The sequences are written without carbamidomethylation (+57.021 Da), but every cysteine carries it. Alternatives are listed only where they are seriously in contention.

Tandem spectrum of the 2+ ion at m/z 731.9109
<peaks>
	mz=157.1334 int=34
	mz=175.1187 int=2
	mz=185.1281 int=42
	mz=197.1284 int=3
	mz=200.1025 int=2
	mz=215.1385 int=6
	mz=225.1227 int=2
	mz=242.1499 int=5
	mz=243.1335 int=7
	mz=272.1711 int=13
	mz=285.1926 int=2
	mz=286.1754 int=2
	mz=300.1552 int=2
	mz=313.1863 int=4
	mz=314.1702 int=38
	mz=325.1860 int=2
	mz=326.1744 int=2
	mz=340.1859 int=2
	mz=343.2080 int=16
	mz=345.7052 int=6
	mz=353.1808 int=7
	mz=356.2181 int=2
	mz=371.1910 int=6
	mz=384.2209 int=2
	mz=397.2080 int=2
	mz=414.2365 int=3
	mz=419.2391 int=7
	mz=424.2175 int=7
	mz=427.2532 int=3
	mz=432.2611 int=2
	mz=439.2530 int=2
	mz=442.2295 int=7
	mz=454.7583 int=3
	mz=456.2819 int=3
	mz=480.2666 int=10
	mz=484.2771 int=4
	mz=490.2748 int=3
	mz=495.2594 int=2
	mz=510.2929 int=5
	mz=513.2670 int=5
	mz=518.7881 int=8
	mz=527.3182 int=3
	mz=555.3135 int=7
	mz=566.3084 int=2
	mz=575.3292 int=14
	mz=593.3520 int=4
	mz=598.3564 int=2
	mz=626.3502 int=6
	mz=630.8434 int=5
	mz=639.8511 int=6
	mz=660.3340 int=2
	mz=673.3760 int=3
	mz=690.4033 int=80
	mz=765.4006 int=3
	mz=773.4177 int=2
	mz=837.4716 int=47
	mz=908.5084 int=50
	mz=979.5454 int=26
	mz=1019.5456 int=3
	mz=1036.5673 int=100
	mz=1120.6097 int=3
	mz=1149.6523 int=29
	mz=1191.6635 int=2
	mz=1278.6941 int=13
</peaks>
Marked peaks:
175.1187  y_1
272.1711  y_2
343.2080  y_3
480.2666  y_4
593.3520  y_5
690.4033  y_6
837.4716  y_7
419.2391  y_7++
908.5084  y_8
454.7583  y_8++
979.5454  y_9
490.2748  y_9++
1036.5673  y_10
518.7881  y_10++
1149.6523  y_11
575.3292  y_11++
1278.6941  y_12
639.8511  y_12++
185.1281  b_2
314.1702  b_3
427.2532  b_4
484.2771  b_5
555.3135  b_6
626.3502  b_7
773.4177  b_8
1120.6097  b_11
673.3760  y_6-NH3
1019.5456  y_10-NH3
630.8434  y_12-H2O++
157.1334  a_2
286.1754  a_3
456.2819  a_5
527.3182  a_6
598.3564  a_7
200.1025  int. GAA
215.1385  int. LE-CO
225.1227  int. LE-H2O
242.1499  int. LGA
243.1335  int. LE
300.1552  int. ELG
313.1863  int. LGAA
356.2181  int. LEL
371.1910  int. ELGA
Proposed sequence: ALELGAAFPLHAPR
Confidence: near certain, 99%
Modified residues: none
Measured neutral mass: 1461.807 Da
Stretches of unproven order: A1-L2

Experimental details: Sample details: run type: standard. Fragmentation technique: HCD. Source: synthetic peptides.